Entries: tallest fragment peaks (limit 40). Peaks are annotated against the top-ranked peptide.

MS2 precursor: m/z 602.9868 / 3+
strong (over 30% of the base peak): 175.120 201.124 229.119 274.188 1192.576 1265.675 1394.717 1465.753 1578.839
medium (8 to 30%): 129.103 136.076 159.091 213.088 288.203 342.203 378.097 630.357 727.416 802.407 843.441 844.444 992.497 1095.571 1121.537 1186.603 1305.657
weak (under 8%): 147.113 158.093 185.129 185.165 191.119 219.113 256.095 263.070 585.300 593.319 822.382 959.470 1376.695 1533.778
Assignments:
- 158.09: y1-NH3
- 175.12: y1
- 185.13: internal LA
- 201.12: a2
- 229.12: b2
- 274.19: y2
- 342.20: b3
- 593.32: b11-H2O(2+)
- 802.41: y8
- 1095.57: y10
- 1265.68: y12
- 1376.70: y13-H2O
- 1394.72: y13
- 1465.75: y14
- 1533.78: b15
- 1578.84: y15
Shortlist: {"DLLAEGLHRPTGTGDVR": "99%"}
PTMs: none
Mass error: +0.1 ppm
Bonds covered: 8 of 16
From protein: Sporulation and cell division protein (SRIMR7_34105, A0ABY3ZCR2)
Residues: 56-72
Taxon: Streptomyces rimosus
Order not fixed by the main ion series: D1-L2, G6-L7, H8-R9, P10-D15

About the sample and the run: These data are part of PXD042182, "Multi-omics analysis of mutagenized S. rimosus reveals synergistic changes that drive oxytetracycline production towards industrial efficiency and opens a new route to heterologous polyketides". The sample is from Streptomyces rimosus subsp. rimosus. The sample: material: cells. The protease used was trypsin. The data come from Q Exactive HF. Fragment m/z values are singly charged equivalents where a charge could be assigned, and as recorded otherwise.